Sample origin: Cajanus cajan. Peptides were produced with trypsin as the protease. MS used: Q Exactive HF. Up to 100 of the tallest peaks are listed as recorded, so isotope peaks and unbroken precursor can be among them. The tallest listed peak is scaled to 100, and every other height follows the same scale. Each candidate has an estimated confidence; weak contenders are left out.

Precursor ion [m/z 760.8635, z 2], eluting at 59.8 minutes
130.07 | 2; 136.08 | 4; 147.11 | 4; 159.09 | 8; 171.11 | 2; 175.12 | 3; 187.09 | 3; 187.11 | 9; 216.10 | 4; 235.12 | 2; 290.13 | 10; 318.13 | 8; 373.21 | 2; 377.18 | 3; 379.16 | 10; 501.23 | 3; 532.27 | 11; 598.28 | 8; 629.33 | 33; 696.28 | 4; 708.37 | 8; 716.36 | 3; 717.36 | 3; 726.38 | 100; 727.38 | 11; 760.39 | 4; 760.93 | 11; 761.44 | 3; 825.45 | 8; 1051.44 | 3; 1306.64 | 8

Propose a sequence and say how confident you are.
MWTNYVPPPSNSK (almost certain, 99%)

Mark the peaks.
136.08 (Imm-Y), 147.11 (y1), 159.09 (Imm-W), 216.10 (int(TN)), 290.13 (a2), 318.13 (b2), 377.18 (int(NYV)), 379.16 (int(TNY)), 532.27 (y5), 629.33 (y6), 696.28 (b5), 708.37 (y7-H2O), 726.38 (y7), 727.38 (y7 13C), 825.45 (y8)

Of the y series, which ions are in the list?
y1, y5, y6, y7 and y8.

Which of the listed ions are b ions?
b2 and b5.